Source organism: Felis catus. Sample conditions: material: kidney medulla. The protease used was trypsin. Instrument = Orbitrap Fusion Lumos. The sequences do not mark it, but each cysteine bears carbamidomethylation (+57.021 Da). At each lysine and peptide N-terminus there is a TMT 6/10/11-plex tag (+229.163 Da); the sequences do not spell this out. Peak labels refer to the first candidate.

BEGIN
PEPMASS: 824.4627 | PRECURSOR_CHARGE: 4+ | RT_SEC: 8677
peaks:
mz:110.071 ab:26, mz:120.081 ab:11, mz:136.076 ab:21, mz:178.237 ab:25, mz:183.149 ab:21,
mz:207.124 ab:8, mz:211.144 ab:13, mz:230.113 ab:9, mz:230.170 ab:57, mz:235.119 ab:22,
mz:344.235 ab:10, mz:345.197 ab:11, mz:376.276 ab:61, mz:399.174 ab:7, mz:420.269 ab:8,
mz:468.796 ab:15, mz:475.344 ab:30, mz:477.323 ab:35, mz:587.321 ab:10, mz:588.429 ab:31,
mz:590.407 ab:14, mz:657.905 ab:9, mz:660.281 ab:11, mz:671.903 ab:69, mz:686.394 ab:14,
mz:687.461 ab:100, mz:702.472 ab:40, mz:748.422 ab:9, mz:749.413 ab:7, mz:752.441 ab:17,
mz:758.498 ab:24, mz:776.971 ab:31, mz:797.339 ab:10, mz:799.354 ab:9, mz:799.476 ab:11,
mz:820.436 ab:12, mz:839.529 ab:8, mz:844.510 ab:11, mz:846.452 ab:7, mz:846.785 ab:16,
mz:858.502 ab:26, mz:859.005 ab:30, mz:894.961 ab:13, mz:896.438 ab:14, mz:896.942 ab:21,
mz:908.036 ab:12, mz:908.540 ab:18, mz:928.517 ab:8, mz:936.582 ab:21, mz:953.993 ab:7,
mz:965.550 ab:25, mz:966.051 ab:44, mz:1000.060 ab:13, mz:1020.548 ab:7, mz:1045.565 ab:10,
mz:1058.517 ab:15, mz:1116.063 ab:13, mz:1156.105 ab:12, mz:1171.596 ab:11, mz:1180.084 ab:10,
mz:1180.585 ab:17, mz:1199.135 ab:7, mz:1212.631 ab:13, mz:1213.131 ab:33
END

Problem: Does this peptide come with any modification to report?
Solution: No modifications to list.

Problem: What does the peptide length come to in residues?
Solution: 23 amino acid residues.

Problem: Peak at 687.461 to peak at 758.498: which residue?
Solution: For a gap of 71.037, the match is alanine (A), with residue mass 71.037.

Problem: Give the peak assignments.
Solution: 376.276 -> y1 +K, 477.323 -> y2 +T, 590.407 -> y3 +L, 687.461 -> y4 +P, 344.235 -> y4 2+, 758.498 -> y5 +A, 345.197 -> b1 +D, 587.321 -> b3 +IE, 686.394 -> b4 +V, 799.476 -> b5 +L, 928.517 -> b6 +E, 671.903 -> b8 2+ +GK, 776.971 -> b10 2+ +PI, 858.502 -> b11 2+ +Y, 908.036 -> b12 2+ +V, 965.550 -> b13 2+ +D, 1045.565 -> b14 2+ +C, 1212.631 -> b17 2+ +YGN, 183.149 -> internal PI-CO, 211.144 -> internal PI, 136.076 -> Y immonium, 230.170 -> whole tag, 859.005 -> b11 2+ isotope, 908.540 -> b12 2+ isotope, 966.051 -> b13 2+ isotope, 1213.131 -> b17 2+ isotope

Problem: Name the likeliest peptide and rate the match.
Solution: DIEVLEGKPIYVDCYGNLAPLTK, 0.99

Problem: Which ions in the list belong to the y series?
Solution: y1, y2, y3, y4 and y5.